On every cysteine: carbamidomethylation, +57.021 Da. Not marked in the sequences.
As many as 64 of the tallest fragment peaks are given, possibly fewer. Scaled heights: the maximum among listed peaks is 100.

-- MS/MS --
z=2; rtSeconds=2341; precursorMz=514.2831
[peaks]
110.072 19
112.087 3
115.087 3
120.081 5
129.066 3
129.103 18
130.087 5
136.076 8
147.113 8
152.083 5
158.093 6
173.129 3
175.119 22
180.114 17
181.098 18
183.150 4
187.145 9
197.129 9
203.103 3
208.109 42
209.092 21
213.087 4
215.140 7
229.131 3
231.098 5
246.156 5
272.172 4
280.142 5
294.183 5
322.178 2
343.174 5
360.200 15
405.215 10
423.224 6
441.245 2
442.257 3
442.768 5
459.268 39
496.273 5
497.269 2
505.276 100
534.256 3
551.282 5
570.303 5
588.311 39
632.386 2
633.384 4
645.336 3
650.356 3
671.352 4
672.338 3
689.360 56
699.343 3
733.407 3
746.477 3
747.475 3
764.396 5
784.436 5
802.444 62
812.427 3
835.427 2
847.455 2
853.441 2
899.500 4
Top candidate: QPLTEVNAR
Probability correct: 99%
PTMs: none; Elemental formula: C43H74N14O15; Theoretical neutral mass: 1026.5458 Da; Intensity explained: 73%; Bond coverage: 8 of 8; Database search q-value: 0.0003; Neutral mass: 1026.552 Da; Order taken from the database: none
Fragment assignments: 505.276 (precursor-H2O^2); 802.444 (y7); 689.360 (y6); 208.109 (b2-H2O); 588.311 (y5); 459.268 (y4); 175.119 (y1); 209.092 (b2-NH3); 360.200 (y3); 197.129 (int LT-H2O); 187.145 (int LT-CO); 215.140 (int LT); 158.093 (y1-NH3); 423.224 (b4-NH3); 231.098 (int TE); 570.303 (y5-H2O); 764.396 (b7-H2O); 343.174 (y3-NH3); 784.436 (y7-H2O); 551.282 (b5-H2O); 246.156 (y2); 671.352 (y6-H2O); 899.500 (y8); 213.087 (int TE-H2O); 203.103 (int TE-CO); 229.131 (y2-NH3); 650.356 (b6-H2O); 112.087 (R-NH3 immonium); 672.338 (y6-NH3); 835.427 (b8-H2O); 322.178 (b3-NH3); 441.245 (y8-H2O^2); 853.441 (b8)

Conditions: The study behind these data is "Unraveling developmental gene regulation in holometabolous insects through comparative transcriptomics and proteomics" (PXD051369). Taxon: Bombyx mori. Developmental time course of the silkworm Bombyx mori covering egg, larval, pupal and adult stages, profiled by paired proteomics and 3' RNA-seq from the same whole-animal samples. Five pooled replicates per timepoint were measured by label-free single-shot proteomics to characterise stage-specific protein dynamics and compare them with transcripts and with Drosophila melanogaster. Proteolytic enzyme: trypsin. Mass spectrometer: Orbitrap Exploris 480. Fragmentation method: HCD.